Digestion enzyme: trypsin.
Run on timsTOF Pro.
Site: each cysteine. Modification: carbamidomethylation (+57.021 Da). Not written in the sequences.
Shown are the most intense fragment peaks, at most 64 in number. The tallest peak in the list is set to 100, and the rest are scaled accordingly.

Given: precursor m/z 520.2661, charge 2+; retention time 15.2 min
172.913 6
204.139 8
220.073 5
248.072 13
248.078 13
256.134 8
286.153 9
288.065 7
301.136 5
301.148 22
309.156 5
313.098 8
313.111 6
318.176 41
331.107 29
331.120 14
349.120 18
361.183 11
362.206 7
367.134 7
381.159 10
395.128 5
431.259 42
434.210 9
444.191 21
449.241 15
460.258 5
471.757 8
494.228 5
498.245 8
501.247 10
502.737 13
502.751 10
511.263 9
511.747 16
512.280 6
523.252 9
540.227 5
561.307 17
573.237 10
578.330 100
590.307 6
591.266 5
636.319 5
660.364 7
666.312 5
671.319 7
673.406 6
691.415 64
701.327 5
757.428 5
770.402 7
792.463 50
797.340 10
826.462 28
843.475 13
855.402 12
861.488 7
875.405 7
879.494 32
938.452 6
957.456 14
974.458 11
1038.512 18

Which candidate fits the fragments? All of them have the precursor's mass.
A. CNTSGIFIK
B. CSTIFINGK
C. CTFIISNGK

B, which is CSTIFINGK.

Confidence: almost certain
Ion assignments:
- 318.18: y3
- 431.26: y4
- 578.33: y5
- 691.42: y6
- 792.46: y7
- 879.49: y8
- 248.07: b2
- 349.12: b3
- 301.15: y3-NH3
- 561.31: y5-NH3
- 861.49: y8-H2O
- 331.11: b3-H2O
- 444.19: b4-H2O
- 591.27: b5-H2O
- 875.41: b8-H2O
- 220.07: a2
- 511.26: p-H2O++
- 511.75: p-NH3++
- 362.21: internal TIF
- 449.24: internal STIF